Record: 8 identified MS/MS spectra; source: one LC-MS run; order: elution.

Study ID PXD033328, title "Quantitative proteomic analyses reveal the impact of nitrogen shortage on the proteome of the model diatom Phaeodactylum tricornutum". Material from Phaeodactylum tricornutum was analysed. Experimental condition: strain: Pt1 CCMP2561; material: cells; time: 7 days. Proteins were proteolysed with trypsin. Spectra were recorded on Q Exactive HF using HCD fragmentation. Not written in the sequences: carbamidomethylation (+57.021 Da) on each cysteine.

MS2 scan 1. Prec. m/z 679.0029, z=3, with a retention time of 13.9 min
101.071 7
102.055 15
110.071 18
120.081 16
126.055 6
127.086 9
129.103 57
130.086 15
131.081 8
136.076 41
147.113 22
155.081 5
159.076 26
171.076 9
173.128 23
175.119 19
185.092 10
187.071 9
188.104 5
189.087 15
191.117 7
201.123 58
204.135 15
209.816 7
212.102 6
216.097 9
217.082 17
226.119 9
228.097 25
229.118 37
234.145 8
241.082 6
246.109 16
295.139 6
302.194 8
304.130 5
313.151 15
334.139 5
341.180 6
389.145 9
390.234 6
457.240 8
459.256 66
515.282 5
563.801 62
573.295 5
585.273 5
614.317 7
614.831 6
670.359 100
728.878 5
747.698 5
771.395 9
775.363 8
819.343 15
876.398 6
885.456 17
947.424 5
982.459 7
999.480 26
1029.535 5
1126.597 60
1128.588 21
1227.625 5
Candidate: VEEGYGATTPGSSKPAAQQR at M+1 [fairly confident]
Chemical formula: C85H136N26O32 | Theoretical neutral mass: 2032.9814 Da | Bonds covered: 7 of 19
Peak labels: 101.071 -> immonium Q, 102.055 -> immonium E, 136.076 -> immonium Y, 175.119 -> y1, 201.123 -> a2, 229.118 -> b2, 457.240 -> int PGSSK, 515.282 -> y10²⁺, 563.801 -> y11²⁺, 614.317 -> y12²⁺, 670.359 -> y6, 728.878 -> y15²⁺, 1029.535 -> y10, 1126.597 -> y11, 1227.625 -> y12

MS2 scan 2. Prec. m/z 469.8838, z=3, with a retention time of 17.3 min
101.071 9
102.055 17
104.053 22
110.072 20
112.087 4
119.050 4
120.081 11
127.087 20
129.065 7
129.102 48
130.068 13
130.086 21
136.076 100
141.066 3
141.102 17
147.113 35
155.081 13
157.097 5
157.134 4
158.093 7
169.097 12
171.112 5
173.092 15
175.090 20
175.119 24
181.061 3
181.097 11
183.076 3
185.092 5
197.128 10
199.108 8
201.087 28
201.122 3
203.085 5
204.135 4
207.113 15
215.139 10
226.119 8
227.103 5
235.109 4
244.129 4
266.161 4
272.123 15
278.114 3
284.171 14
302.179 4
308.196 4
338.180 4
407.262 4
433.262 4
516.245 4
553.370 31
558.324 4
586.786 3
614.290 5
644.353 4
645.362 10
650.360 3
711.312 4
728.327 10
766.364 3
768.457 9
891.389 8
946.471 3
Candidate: MAEALYNTNDHK at M+1 [confident]
Chemical formula: C59H91N17O21S | Theoretical neutral mass: 1405.6296 Da | Bonds covered: 6 of 11
Peak labels: 102.055 -> immonium E, 104.053 -> immonium M, 110.072 -> immonium H, 129.102 -> y1-H2O, 130.086 -> y1-NH3, 136.076 -> immonium Y, 147.113 -> y1, 175.090 -> a2, 203.085 -> b2, 266.161 -> y2-H2O, 272.123 -> int AEA, 284.171 -> y2, 516.245 -> b5, 614.290 -> y5, 711.312 -> y6-NH3, 728.327 -> y6, 891.389 -> y7

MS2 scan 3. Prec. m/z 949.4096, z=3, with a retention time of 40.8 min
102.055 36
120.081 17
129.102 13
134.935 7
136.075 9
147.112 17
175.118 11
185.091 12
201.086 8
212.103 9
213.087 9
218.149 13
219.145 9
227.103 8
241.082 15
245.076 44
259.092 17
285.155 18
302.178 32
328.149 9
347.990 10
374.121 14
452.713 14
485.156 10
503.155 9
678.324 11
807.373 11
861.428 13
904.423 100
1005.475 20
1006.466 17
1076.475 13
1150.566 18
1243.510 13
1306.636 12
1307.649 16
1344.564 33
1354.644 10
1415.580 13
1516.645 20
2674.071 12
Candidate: TTSTM(ox)EVEIEDEEEEATPETTEEAK at M+2 [fairly confident]
Chemical formula: C114H182N26O56S | Theoretical neutral mass: 2843.1914 Da | Bonds covered: 6 of 24
Peak labels: 102.055 -> immonium E, 129.102 -> y1-H2O, 147.112 -> y1, 185.091 -> b2-H2O, 218.149 -> y2, 328.149 -> int TPE, 374.121 -> int EDE, 452.713 -> y8²⁺, 678.324 -> y6, 807.373 -> y7, 904.423 -> y8, 1005.475 -> y9

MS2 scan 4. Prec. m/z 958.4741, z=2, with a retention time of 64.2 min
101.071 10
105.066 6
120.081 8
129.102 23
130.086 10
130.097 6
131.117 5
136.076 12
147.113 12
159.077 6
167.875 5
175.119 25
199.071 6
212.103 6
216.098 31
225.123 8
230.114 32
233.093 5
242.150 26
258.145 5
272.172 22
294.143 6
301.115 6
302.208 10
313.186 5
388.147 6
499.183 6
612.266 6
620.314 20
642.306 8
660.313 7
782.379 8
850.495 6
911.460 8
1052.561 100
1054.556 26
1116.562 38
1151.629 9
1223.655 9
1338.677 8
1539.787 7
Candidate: LQASNDAVPM(ox)IVCEVPR at M+1 [fairly confident]
Chemical formula: C80H135N23O27S2 | Theoretical neutral mass: 1913.9339 Da | Bonds covered: 6 of 16
Peak labels: 101.071 -> immonium Q, 175.119 -> y1, 225.123 -> b2-NH3, 242.150 -> b2, 272.172 -> y2, 301.115 -> int NDA, 313.186 -> b3, 388.147 -> int ASND, 612.266 -> b6-NH3, 642.306 -> y5-H2O, 660.313 -> y5, 1052.561 -> y9-CH4SO, 1116.562 -> y9, 1151.629 -> y10-CH4SO

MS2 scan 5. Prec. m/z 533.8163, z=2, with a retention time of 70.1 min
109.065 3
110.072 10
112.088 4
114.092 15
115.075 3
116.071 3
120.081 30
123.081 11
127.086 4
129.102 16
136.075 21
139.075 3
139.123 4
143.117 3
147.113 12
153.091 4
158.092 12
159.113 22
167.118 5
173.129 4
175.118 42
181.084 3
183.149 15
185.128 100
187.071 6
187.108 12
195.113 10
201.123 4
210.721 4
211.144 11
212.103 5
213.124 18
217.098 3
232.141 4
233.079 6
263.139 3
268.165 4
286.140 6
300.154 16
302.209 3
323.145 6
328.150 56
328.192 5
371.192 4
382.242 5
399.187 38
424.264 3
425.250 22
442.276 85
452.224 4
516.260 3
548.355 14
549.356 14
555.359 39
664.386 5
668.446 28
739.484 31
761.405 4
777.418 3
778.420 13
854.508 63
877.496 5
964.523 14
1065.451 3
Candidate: (ac)-AVDALIPIGR [fairly confident]
Chemical formula: C48H83N13O14 | Theoretical neutral mass: 1065.6182 Da | Bonds covered: 7 of 9
Peak labels: 112.088 -> immonium R-NH3, 158.092 -> y1-NH3, 175.118 -> y1, 183.149 -> int IP-CO, 185.128 -> a2, 187.071 -> int DA, 195.113 -> b2-H2O, 211.144 -> int IP, 213.124 -> b2, 232.141 -> y2, 268.165 -> int PIG, 286.140 -> int VDA, 300.154 -> a3, 328.150 -> b3, 371.192 -> a4, 399.187 -> b4, 424.264 -> y4-H2O, 425.250 -> y4-NH3, 442.276 -> y4, 555.359 -> y5, 668.446 -> y6, 739.484 -> y7, 854.508 -> y8

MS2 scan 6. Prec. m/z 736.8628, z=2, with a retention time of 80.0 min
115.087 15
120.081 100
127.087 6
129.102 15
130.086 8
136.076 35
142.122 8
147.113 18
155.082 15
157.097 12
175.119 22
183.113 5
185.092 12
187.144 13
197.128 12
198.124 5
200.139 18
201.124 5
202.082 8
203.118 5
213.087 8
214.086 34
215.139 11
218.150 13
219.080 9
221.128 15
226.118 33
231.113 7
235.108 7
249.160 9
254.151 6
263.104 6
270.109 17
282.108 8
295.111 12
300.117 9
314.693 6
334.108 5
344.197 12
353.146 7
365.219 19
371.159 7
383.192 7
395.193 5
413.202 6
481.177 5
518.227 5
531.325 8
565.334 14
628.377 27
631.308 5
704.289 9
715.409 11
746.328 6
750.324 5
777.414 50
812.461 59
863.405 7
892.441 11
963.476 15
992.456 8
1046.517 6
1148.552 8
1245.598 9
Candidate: ITFM(ox)ADPDSLFAK at M+1 [confident]
Chemical formula: C67H102N14O21S | Theoretical neutral mass: 1470.7065 Da | Bonds covered: 8 of 12
Peak labels: 120.081 -> immonium F, 129.102 -> y1-H2O, 130.086 -> y1-NH3, 147.113 -> y1, 187.144 -> a2, 197.128 -> b2-H2O, 200.139 -> y2-H2O, 201.124 -> y2-NH3, 215.139 -> b2, 218.150 -> y2, 282.108 -> int PDS-H2O, 300.117 -> int PDS, 334.108 -> int M(ox)AD, 344.197 -> b3-H2O, 365.219 -> y3, 413.202 -> int PDSL, 481.177 -> int FM(ox)AD, 565.334 -> y5, 631.308 -> b6-CH4SO, 777.414 -> y7, 892.441 -> y8, 963.476 -> y9, 1046.517 -> y10-CH4SO

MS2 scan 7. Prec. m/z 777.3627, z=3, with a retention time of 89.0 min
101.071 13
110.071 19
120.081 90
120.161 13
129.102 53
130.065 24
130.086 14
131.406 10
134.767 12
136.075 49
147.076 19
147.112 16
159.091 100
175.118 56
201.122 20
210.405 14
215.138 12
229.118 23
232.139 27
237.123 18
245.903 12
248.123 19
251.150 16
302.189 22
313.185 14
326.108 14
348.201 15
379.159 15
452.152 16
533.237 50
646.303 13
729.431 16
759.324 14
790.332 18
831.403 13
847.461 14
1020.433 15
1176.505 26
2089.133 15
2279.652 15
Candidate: LDWDYPLHLGVTEAGEGEDGR at M+1 [fairly confident]
Chemical formula: C102H149N27O36 | Theoretical neutral mass: 2328.0659 Da | Bonds covered: 7 of 20
Peak labels: 110.071 -> immonium H, 136.075 -> immonium Y, 159.091 -> immonium W, 175.118 -> y1, 201.122 -> a2, 229.118 -> b2, 232.139 -> y2, 251.150 -> int LH, 348.201 -> int PLH, 533.237 -> y5, 790.332 -> b6, 1020.433 -> y10, 1176.505 -> y12

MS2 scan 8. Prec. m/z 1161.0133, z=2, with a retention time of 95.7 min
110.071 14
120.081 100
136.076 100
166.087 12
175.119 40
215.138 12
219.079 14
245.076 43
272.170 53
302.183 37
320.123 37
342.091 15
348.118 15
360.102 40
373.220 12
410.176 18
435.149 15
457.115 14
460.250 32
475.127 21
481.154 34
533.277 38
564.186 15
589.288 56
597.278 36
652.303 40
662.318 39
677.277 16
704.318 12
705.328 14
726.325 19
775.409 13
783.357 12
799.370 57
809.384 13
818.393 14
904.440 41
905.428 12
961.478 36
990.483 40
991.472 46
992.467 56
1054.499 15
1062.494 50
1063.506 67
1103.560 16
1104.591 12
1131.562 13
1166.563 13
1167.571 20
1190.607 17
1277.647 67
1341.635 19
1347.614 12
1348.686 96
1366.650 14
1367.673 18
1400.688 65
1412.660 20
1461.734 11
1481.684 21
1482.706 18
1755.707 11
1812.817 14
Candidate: DGFDEDDIASSLNTIEFQM(ox)R at M+2 [confident]
Chemical formula: C97H147N25O39S | Theoretical neutral mass: 2318.0009 Da | Bonds covered: 10 of 19
Peak labels: 120.081 -> immonium F, 175.119 -> y1, 320.123 -> b3, 435.149 -> b4, 533.277 -> y4-CH4SO, 564.186 -> b5, 597.278 -> y4, 662.318 -> y11-H2O²⁺, 726.325 -> y5, 775.409 -> y6-CH4SO, 1054.499 -> y8, 1167.571 -> y9, 1190.607 -> y10-CH4SO, 1277.647 -> y11-CH4SO, 1341.635 -> y11, 1348.686 -> y12-CH4SO, 1412.660 -> y12